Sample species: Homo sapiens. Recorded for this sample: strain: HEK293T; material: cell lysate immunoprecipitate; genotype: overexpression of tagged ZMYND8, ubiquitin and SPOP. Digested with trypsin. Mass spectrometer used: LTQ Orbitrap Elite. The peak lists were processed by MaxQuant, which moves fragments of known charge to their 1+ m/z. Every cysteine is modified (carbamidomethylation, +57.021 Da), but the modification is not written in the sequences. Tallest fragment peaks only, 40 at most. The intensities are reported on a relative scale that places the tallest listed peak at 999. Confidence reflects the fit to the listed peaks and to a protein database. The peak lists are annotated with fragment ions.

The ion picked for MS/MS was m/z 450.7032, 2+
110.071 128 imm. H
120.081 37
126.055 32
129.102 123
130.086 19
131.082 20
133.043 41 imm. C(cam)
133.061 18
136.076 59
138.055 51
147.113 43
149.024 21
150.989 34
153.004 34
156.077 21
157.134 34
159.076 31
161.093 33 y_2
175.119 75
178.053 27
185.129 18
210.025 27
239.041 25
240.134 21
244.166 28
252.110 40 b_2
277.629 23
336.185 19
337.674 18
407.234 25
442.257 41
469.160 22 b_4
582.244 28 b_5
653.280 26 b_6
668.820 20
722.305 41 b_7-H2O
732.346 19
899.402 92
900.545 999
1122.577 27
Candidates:
1. NHCGIASAA (fair)
Precursor neutral mass: 899.392 Da